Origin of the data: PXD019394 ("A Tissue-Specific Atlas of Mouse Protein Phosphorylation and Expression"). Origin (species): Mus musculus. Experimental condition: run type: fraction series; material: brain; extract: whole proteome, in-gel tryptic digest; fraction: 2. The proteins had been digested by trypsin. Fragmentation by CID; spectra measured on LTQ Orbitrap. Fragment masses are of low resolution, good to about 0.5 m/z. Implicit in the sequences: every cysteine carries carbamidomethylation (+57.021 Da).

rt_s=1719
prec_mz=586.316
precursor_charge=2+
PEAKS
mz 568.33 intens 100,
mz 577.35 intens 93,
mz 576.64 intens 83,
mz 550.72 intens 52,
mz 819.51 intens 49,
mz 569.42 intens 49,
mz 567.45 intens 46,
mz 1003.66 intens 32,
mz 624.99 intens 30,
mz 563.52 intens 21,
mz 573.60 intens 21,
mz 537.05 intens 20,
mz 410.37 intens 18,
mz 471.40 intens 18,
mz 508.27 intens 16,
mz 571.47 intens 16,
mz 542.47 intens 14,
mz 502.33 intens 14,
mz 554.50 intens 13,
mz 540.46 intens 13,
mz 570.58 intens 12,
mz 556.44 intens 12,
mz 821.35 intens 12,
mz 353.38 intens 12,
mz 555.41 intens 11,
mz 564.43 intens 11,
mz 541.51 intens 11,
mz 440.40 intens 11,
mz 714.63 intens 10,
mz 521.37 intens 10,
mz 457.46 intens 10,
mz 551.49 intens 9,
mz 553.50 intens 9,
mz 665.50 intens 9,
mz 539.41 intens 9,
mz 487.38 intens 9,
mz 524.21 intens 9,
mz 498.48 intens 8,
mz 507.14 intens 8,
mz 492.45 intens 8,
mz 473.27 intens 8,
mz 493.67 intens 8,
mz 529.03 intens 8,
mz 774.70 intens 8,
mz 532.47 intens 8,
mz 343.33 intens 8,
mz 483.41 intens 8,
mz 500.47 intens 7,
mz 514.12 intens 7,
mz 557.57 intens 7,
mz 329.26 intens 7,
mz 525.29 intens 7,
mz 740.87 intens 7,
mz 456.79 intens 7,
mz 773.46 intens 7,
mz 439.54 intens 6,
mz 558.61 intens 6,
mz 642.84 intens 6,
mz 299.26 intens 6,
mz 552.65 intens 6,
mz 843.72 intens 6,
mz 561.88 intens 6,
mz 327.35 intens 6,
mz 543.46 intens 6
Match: APPSPGPPAAPGR
Certainty: 99%
Formula: C52H82N16O15
Explained intensity: 42%
Bond coverage: 7 of 12
Species: Mus musculus
Residues whose order the peaks leave open: P3-S4, P5-G6, P11-R13
Annotation:
| m/z | ion |
|---|---|
| 329.26 | y3 |
| 471.40 | y5 |
| 568.33 | y6 |
| 665.50 | y7 |
| 819.51 | y9 |
| 410.37 | y9^2 |
| 1003.66 | y11 |
| 502.33 | y11^2 |
| 550.72 | y12^2 |
| 353.38 | b4 |
| 577.35 | precursor-H2O^2 |
| 569.42 | y6 M+1 |